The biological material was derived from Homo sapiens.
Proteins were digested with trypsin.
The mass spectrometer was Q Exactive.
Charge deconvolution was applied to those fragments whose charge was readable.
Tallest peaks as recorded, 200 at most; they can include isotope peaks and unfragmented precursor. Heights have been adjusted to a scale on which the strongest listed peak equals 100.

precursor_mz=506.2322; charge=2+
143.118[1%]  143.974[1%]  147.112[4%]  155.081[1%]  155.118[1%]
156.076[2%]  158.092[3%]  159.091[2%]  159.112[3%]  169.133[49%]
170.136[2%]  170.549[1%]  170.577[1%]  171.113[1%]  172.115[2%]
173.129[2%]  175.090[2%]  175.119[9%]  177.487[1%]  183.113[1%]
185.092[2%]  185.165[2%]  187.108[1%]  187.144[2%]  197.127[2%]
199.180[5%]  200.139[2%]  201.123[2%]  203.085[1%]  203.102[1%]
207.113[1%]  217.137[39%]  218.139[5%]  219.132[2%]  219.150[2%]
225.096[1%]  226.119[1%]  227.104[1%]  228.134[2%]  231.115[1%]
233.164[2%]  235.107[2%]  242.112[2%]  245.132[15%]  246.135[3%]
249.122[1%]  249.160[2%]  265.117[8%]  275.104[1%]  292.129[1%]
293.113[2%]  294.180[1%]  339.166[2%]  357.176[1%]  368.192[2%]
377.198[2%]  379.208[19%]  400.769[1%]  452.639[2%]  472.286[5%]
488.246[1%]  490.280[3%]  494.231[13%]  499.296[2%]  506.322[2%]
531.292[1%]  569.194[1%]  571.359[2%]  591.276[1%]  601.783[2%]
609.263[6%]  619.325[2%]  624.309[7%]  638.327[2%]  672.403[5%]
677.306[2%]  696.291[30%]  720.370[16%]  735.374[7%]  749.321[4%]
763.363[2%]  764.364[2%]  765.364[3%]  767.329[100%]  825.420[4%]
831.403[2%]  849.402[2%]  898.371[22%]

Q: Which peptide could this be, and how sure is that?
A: LMASDDFGR (prob. 0.99)

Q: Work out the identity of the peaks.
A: 158.092: y1-NH3, 175.090: int(MA-CO), 175.119: y1, 203.085: int(MA), 217.137: a2, 218.139: a2+i, 245.132: b2, 246.135: b2+i, 379.208: y3, 494.231: y4, 609.263: y5, 696.291: y6, 749.321: y7-H2O, 767.329: y7, 898.371: y8

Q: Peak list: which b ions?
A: b2.